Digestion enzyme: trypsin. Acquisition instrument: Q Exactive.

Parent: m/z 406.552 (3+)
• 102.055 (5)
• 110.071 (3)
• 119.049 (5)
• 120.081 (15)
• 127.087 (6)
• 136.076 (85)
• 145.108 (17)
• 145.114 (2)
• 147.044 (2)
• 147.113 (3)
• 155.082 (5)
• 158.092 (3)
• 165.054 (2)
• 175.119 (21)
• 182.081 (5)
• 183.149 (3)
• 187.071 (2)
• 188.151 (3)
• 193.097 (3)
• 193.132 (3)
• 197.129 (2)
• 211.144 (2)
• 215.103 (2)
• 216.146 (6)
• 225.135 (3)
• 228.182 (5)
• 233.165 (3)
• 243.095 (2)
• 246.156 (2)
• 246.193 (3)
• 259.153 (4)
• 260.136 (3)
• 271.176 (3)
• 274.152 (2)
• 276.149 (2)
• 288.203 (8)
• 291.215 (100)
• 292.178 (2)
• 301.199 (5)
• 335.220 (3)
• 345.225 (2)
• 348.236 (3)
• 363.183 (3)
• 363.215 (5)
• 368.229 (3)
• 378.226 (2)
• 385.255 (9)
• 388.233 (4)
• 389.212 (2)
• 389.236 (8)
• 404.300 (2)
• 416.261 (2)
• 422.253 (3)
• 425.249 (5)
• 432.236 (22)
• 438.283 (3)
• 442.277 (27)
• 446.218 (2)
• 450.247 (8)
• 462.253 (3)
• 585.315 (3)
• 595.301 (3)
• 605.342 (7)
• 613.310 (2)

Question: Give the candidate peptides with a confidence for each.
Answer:
1. (+144.10)-AFSYYGPLR, probability 99%

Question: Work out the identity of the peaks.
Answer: 175.119 = y1; 288.203 = y2; 385.255 = y3; 193.132 = y3++; 442.277 = y4; 605.342 = y5; 216.146 = b1; 363.215 = b2; 450.247 = b3; 613.310 = b4; 158.092 = y1-NH3; 271.176 = y2-NH3; 368.229 = y3-NH3; 425.249 = y4-NH3; 432.236 = b3-H2O; 595.301 = b4-H2O; 188.151 = a1; 335.220 = a2; 422.253 = a3; 585.315 = a4; 127.087 = int. GP-CO; 155.082 = int. GP; 183.149 = int. PL-CO; 211.144 = int. PL; 120.081 = imm. F; 136.076 = imm. Y; 145.108 = intact tag

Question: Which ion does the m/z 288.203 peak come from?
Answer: m/z 288.203: y2, the last 2 residues (LR), charge 1+.

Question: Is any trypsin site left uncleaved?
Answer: No.

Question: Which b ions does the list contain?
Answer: b1, b2, b3 and b4.

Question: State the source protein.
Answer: Serine/arginine-rich splicing factor 7 (Srsf7, Q8BL97), residues 59 to 67.